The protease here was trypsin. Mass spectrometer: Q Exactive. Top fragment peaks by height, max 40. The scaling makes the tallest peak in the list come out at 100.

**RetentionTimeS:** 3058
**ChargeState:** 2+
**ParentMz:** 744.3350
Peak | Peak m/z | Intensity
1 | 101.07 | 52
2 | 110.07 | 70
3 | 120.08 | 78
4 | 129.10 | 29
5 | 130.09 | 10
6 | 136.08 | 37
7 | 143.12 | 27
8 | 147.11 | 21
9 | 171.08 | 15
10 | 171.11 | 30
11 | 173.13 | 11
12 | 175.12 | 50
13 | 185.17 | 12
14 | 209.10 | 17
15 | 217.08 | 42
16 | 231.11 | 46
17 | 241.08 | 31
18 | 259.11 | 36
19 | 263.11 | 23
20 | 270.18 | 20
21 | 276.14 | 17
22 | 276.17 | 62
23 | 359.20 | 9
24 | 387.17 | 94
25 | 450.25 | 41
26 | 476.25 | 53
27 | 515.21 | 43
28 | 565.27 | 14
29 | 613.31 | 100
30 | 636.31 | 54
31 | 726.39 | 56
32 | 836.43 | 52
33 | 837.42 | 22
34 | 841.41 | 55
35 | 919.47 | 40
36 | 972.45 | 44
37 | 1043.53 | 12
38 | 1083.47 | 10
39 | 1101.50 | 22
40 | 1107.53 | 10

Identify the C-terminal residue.
Residue: arginine (R).

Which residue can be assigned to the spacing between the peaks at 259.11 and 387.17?
gap=128.06; residue=glutamine (Q); residue mass=128.06

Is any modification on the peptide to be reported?
Yes. To report: cyclisation to pyroglutamate on the N-terminus.

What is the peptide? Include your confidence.
(-17.03)-QFQEMDIHAETR, 0.99

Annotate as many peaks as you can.
101.07  Q immonium
110.07  H immonium
120.08  F immonium
175.12  y1
209.10  int(HA)
231.11  a2
259.11  b2
276.14  int(FQ)
276.17  y2
387.17  b3
476.25  y4
613.31  y5
726.39  y6
841.41  y7
972.45  y8
1083.47  b9
1101.50  y9

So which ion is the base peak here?
The peak at m/z 613.31 is the ion y5, which here means the last 5 residues (HAETR), charge 1+.

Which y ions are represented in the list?
y1, y2, y4, y5, y6, y7, y8 and y9.